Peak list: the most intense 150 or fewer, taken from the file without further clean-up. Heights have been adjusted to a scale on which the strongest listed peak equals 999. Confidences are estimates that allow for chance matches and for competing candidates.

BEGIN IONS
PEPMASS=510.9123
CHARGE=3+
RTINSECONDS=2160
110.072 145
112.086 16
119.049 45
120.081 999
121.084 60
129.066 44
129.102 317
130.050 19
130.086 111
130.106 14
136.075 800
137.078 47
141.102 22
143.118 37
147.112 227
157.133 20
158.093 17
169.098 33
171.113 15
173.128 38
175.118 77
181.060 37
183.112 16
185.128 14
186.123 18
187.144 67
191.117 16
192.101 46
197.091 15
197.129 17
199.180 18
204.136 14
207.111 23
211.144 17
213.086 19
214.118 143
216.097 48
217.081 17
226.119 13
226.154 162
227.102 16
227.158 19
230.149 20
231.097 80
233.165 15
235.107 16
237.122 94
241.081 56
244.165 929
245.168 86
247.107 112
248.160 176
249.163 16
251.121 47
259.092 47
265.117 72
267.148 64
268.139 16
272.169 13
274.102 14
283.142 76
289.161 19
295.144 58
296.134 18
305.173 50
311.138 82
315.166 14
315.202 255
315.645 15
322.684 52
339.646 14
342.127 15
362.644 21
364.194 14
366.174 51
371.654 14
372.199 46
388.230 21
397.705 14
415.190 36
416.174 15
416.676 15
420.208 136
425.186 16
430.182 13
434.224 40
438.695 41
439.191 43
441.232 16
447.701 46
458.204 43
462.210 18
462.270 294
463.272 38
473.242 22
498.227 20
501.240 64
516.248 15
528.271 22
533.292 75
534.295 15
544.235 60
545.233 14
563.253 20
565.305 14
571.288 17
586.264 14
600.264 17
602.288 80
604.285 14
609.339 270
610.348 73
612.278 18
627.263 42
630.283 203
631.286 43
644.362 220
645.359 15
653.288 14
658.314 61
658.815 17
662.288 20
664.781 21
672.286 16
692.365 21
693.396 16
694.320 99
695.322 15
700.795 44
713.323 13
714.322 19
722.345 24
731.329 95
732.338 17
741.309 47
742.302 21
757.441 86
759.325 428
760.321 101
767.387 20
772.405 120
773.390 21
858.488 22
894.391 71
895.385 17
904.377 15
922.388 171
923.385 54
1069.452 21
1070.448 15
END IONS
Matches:
1) SQREEEYFFAPK | almost certain, 99%
PTMs: none; Molecular formula: C70H99N17O22; Error: +0.0 ppm; Bond coverage: 11 of 11; Protein: Brf1p family coiled coil protein (TGGT1_232440, A0A125YMJ3); Position in protein: 354-365
Explained peaks: 120.081 (immonium F), 244.165 (y2), 136.075 (immonium Y), 759.325 (b6), 129.102 (y1-H2O), 462.270 (y4), 609.339 (y5), 315.202 (y3), 147.112 (y1), 630.283 (b5), 922.388 (b7), 226.154 (y2-H2O), 772.405 (y6), 130.086 (y1-NH3), 760.321 (b6 M+1), 731.329 (a6), 245.168 (y2 M+1), 311.138 (int YF), 602.288 (a5), 231.097 (int EE-CO), 283.142 (int YF-CO), 610.348 (y5 M+1), 894.391 (a7), 501.240 (b4), 267.148 (int FF-CO), 658.314 (y10^2), 544.235 (int REEE), 121.084 (immonium F M+1), 295.144 (int FF), 241.081 (int EE-H2O), 923.385 (b7 M+1), 305.173 (y5^2), 216.097 (b2), 259.092 (int EE), 251.121 (b4^2), 137.078 (immonium Y M+1), 741.309 (b6-H2O), 372.199 (b3), 631.286 (b5 M+1), 458.204 (int YFF), 463.272 (y4 M+1), 415.190 (int REE), 169.098 (int AP), 722.345 (y11^2), 141.102 (int AP-CO), 473.242 (a4), 742.302 (b6-NH3), 1069.452 (b8), 227.158 (y2-H2O M+1), 612.278 (b5-H2O), 732.338 (a6 M+1), 658.815 (y10^2 M+1), 112.086 (immonium R-NH3), 1070.448 (b8 M+1), 904.377 (b7-H2O), 315.645 (b5^2), 130.106 (y1-H2O M+1), 545.233 (int REEE M+1), 371.654 (b6-NH3^2)

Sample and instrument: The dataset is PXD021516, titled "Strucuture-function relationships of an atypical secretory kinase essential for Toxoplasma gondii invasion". Biological source: Toxoplasma gondii GT1. The protein sample was treated with trypsin for digestion. Acquisition instrument: Q Exactive Plus.